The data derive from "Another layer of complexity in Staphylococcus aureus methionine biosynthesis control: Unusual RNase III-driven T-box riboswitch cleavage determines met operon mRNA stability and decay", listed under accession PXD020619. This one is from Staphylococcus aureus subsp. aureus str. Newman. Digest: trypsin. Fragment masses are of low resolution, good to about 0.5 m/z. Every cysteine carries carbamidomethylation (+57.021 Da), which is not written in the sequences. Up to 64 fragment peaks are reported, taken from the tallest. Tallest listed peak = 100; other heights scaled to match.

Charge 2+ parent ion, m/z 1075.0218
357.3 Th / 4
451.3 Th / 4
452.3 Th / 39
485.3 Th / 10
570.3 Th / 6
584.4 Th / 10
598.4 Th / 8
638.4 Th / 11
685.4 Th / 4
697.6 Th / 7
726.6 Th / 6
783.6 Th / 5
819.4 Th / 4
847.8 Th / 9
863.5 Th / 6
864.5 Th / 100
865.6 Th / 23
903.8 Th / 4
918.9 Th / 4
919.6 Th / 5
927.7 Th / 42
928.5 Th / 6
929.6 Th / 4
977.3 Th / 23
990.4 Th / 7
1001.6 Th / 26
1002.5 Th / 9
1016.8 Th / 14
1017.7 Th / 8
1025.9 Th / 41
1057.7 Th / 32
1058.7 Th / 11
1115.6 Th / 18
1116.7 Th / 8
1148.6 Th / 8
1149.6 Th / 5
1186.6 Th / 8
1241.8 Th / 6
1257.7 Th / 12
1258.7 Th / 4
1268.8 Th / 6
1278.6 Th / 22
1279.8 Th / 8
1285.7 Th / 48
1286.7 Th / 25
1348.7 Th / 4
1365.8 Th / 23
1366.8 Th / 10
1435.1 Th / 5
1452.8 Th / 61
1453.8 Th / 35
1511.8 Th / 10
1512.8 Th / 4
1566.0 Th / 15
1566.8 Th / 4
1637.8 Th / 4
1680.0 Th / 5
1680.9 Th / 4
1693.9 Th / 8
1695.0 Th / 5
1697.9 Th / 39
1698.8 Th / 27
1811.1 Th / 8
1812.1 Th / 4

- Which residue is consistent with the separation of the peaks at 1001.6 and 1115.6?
  Here the gap is 114.0, a match for asparagine (N) with its residue mass of 114.0.

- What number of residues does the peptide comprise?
  The peptide is 20 residues long.

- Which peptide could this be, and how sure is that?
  {"VPVCGAISSYNHPEADIGPR[Label:13C(6)15N(4)]": "firm"}

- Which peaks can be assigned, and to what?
  y4	452.3
y6	638.4
y8	864.5
y9	1001.6
y10	1115.6
y11	1278.6
y12	1365.8
y13	1452.8
y14	1566.0
y16	1693.9
y16++	847.8
y17++	927.7
y18++	977.3
y19++	1025.9
b6	584.4
b7	697.6
b11	1148.6
b12	1285.7
b14	1511.8
b16	1697.9
b17	1811.1
y12-NH3	1348.7
y19-H2O++	1016.8
b12-NH3	1268.8
a5	485.3
a12	1257.7
y8 13C	865.6
y9 13C	1002.5
y10 13C	1116.7
b11 13C	1149.6
y11 13C	1279.8
b12 13C	1286.7
y12 13C	1366.8
y13 13C	1453.8
b14 13C	1512.8
y14 13C	1566.8
y16 13C	1695.0
b16 13C	1698.8
b17 13C	1812.1